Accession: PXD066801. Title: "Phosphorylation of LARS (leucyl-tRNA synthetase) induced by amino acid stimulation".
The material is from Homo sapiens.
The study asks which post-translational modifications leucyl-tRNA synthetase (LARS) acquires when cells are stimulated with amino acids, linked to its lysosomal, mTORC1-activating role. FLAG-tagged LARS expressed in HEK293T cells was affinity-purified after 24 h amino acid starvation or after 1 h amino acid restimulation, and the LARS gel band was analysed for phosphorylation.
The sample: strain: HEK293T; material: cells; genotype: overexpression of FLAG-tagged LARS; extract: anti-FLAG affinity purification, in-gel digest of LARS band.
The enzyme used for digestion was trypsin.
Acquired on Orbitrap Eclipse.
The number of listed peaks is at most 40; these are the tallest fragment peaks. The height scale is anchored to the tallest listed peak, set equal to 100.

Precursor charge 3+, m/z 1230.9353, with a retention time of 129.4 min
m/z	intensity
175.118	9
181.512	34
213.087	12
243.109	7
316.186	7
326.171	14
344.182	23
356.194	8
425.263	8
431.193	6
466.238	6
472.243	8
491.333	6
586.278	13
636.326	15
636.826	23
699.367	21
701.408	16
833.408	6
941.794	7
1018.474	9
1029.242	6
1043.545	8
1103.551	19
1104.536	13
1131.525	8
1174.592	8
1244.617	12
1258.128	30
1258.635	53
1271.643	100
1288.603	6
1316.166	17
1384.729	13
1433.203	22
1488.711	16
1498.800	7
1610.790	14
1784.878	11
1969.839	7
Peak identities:
175.118	y1
213.087	b2-H2O
243.109	int QN
316.186	a3
326.171	b3-H2O
344.182	b3
356.194	int IQN
425.263	y3
431.193	int DPFA
472.243	b4
586.278	b5
636.326	y11 2+
636.826	y11 2+ isotope
699.367	b6
701.408	y5
1103.551	y9
1174.592	y10
1258.128	y23 2+
1258.635	y23 2+ isotope
1271.643	y11
1384.729	y12
1784.878	y16
Sequence: [Acetyl]-STIQNLQSFDPFADATKGDDLLPAGTEDYIHIR [fairly high, 90%]
Monoisotopic mass: 3689.7849 Da
Mass error: -0.2 ppm
Intensity explained: 68%
Bonds covered: 13 of 32
Taxon: Homo sapiens
Order not shown by the fragments: S1-I3, Q7-D10, P11-K17, G18-L21, G25-D28, Y29-I30, H31-I32